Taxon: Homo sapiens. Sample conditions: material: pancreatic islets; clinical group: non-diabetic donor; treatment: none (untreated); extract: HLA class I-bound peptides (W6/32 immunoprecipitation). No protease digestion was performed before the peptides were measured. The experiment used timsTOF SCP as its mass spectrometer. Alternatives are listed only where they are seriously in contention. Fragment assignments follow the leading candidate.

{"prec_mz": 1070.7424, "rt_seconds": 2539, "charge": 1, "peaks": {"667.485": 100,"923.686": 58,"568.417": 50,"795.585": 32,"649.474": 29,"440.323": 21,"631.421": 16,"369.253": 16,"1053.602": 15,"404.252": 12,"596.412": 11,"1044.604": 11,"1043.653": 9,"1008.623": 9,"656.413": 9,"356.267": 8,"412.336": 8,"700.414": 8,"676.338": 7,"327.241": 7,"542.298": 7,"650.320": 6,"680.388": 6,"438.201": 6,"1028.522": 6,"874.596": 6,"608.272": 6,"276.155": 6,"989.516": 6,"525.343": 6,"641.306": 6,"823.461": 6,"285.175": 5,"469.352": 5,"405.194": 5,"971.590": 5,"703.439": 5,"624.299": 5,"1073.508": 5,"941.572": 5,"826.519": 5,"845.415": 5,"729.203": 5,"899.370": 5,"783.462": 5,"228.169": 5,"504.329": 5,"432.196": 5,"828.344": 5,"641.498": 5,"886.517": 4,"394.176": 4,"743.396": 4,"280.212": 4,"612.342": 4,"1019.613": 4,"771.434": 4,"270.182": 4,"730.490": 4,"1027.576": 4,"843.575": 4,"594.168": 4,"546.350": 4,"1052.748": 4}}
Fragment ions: [(276.155, "y2 +KE"), (404.252, "y3 +K"), (631.421, "y5 +KV"), (730.490, "y6 +V"), (843.575, "y7 +I"), (228.169, "b2 +VK"), (440.323, "b4 +IV"), (568.417, "b5 +K"), (667.485, "b6 +V"), (795.585, "b7 +K"), (923.686, "b8 +K"), (826.519, "y7-NH3"), (649.474, "b6-H2O"), (412.336, "a4"), (1052.748, "precursor-H2O"), (327.241, "internal VKV"), (356.267, "internal KVK"), (469.352, "internal KIVK")]
Leading candidate: VKIVKVKKE (prob. 99%)
Molecular formula: C50H95N13O12
Calculated mass: 1069.7223 Da
Precursor mass error: +12.0 ppm
Share of listed intensity explained: 57%
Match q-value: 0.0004
Neutral mass: 1069.735 Da
Residues whose order the peaks leave open: V1-K2